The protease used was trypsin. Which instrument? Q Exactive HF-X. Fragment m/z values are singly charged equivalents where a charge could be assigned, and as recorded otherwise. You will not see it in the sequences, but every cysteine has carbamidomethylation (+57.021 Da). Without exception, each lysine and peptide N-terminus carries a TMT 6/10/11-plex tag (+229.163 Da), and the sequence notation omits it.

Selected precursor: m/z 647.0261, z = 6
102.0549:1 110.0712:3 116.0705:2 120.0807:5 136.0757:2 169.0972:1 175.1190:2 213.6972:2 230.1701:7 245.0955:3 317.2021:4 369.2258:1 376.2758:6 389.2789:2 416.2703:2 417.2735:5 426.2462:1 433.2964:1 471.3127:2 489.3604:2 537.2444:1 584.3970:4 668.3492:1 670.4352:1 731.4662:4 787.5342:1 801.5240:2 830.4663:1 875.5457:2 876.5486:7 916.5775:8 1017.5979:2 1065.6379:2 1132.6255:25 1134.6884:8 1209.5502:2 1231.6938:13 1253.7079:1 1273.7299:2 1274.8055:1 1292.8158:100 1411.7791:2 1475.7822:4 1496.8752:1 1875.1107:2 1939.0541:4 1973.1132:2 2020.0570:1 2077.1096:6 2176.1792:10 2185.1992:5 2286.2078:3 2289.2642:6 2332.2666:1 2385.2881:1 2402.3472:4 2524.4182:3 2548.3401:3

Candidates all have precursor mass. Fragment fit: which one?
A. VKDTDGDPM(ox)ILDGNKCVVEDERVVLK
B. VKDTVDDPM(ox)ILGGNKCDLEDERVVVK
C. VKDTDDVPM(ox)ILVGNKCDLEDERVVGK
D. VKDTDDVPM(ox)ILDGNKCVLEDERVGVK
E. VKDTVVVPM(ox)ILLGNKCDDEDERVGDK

VKDTDDVPM(ox)ILVGNKCDLEDERVVGK, candidate C.

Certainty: near certain, 99%
Annotation: 102.0549: imm E, 230.1701: intact tag, 376.2758: y(1), 416.2703: y(2)-NH3, 433.2964: y(2), 787.5342: y(5), 801.5240: b(3), 830.4663: b(16)+++, 916.5775: y(6), 1017.5979: b(5), 1132.6255: b(6), 1231.6938: b(7), 1273.7299: y(9), 1411.7791: b(9)-CH4SO, 1475.7822: b(9), 1939.0541: prec++, 2077.1096: y(14), 2176.1792: y(15), 2289.2642: y(16), 2402.3472: y(17)